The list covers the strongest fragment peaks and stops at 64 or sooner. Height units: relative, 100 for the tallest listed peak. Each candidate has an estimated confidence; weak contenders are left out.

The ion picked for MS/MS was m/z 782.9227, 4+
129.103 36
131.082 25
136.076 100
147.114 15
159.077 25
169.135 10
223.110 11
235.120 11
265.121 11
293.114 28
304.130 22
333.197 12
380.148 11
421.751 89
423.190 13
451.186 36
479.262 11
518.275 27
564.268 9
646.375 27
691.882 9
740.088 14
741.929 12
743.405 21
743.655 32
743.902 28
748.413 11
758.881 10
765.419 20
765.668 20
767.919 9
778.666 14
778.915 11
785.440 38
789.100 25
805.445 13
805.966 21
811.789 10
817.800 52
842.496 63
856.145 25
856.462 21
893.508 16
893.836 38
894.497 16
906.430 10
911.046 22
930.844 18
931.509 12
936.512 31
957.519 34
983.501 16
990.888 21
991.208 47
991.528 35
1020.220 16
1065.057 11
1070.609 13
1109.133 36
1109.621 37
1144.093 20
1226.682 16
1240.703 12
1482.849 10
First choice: ASYEINPHGPNQPIKLEGLIDPVKGQWK
Conf.: 99%
Runners-up: n/a
Mods: none
Chemical formula: C143H222N38O41
Theoretical neutral mass: 3127.6455 Da
Precursor error: +5.2 ppm
Bond coverage: 18 of 27
Residues the ladder does not order: A1-S2, G9-Q12, P13-I14, L16-E17, G18-L19, P22-V23, G25-Q26
Ion assignments: 129.103 [y1-H2O], 131.082 [a2], 136.076 [imm Y], 147.114 [y1], 159.077 [b2], 235.120 [int(PH)], 265.121 [int(YE-CO)], 293.114 [int(YE)], 304.130 [b3-H2O], 333.197 [y2], 380.148 [int(SYE)], 421.751 [y7++], 423.190 [a4], 451.186 [b4], 479.262 [y8++], 518.275 [y4], 564.268 [b5], 646.375 [y5], 741.929 [y13++], 743.405 [y26++++], 743.655 [y26++++ isotope], 743.902 [y26++++ 2nd isotope], 778.666 [prec-NH3++++], 778.915 [prec-NH3++++ isotope], 785.440 [y21+++], 805.966 [y14++], 817.800 [y22+++], 842.496 [y7], 893.508 [y24+++], 893.836 [y24+++ isotope], 911.046 [y16++], 936.512 [y25+++], 957.519 [y8], 990.888 [y26+++], 1070.609 [y9], 1109.133 [y20++], 1144.093 [b21++], 1240.703 [y11], 1482.849 [y13]

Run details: The sample: material: cells; genotype: wild type; treatment: electron donor: methanol; dose: 20 mM; medium: sulfate basal medium with cobalt and vitamin B12; time: mid-exponential phase. Proteins were cut into peptides with trypsin. Fragmentation was carried out by HCD, with Orbitrap Exploris 480 as the instrument.